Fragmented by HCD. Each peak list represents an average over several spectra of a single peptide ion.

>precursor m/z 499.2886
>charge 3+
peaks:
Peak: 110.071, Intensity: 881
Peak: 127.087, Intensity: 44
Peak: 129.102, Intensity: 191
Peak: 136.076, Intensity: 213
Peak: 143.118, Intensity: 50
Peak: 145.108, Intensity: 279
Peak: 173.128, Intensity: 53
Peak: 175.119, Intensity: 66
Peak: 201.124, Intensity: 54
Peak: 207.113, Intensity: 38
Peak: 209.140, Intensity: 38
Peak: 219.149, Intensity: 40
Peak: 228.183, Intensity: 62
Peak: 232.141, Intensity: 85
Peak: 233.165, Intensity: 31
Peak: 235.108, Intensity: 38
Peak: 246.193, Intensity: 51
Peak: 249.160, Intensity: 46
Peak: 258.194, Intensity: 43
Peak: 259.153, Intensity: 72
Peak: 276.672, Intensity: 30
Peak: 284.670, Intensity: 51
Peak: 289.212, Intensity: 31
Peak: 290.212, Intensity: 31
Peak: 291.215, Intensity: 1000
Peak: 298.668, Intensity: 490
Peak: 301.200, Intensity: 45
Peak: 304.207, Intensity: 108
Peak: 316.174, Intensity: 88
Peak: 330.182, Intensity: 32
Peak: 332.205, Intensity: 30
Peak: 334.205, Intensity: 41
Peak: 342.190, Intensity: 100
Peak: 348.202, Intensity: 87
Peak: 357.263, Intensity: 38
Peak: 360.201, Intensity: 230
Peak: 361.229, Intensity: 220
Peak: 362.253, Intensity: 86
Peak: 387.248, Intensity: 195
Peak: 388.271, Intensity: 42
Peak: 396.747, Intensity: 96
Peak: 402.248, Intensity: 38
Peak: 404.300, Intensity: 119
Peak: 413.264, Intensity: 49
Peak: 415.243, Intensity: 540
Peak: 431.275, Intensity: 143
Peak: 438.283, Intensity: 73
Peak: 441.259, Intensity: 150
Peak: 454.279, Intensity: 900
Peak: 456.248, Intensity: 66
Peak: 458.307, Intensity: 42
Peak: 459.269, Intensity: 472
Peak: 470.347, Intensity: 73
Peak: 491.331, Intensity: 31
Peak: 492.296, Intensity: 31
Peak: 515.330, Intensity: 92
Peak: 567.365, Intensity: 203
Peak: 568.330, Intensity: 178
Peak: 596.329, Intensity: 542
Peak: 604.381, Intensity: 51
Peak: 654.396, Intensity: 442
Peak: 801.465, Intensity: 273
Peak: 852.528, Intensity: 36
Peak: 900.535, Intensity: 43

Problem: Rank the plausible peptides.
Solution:
1. [iTRAQ4plex]-NTVHVFSIYK[iTRAQ4plex], probability 0.99

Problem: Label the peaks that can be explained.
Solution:
291.215 y1
454.279 y2
567.365 y3
654.396 y4
801.465 y5
900.535 y6
259.153 b1
360.201 b2
459.269 b3
596.329 b4
298.668 b4²⁺
348.202 b5²⁺
342.190 b2-H2O
441.259 b3-H2O
456.248 b7-H2O²⁺
332.205 a2
431.275 a3
568.330 a4
173.128 int TV-CO
201.124 int TV
207.113 int FS-CO
235.108 int FS
110.071 immonium H
136.076 immonium Y
145.108 cleaved tag